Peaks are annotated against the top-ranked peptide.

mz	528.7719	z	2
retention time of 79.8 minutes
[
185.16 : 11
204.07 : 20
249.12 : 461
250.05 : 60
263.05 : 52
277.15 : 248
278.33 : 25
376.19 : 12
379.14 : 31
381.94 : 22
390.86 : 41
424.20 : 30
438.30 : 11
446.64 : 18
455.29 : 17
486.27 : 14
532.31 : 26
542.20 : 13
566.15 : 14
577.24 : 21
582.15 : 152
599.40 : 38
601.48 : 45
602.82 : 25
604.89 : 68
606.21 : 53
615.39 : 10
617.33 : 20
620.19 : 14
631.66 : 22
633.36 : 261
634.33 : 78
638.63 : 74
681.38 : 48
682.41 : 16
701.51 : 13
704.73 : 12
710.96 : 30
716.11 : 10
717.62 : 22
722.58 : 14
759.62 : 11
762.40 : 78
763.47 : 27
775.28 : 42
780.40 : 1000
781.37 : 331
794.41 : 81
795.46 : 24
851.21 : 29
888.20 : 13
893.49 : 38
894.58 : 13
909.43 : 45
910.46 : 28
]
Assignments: 263.05: y2, 376.19: y3, 532.31: y4, 633.36: y5, 780.40: y6, 390.86: y6++, 893.49: y7, 277.15: b2, 424.20: b3, 681.38: b5, 794.41: b6, 909.43: b7, 762.40: y6-H2O, 249.12: a2, 634.33: y5 isotope, 682.41: b5 isotope, 763.47: y6-H2O isotope, 781.37: y6 isotope, 795.46: b6 isotope, 894.58: y7 isotope, 910.46: b7 isotope
Proposed peptide: YLFTRIDE
Estimated probability: 0.99
Modified residues: none
Elemental formula: C49H73N11O15
Calculated monoisotopic mass: 1055.5288 Da
Mass error: +0.5 ppm
Protein match: Probable methionine--tRNA ligase, cytoplasmic (rar1, Q9UUF2)
Location: 759-766
Species: Schizosaccharomyces pombe
Observed mass: 1055.529 Da

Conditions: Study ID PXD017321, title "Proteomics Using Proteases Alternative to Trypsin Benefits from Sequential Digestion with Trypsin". Sampled organism(s): Schizosaccharomyces pombe OY26. Sample conditions: strain: oy26; material: whole cell lysate; extract: in-gel digest with GluC. The digest was prepared with Glu-C. Instrument: LTQ Orbitrap Elite, CID. Fragment m/z values are accurate only to about 0.5.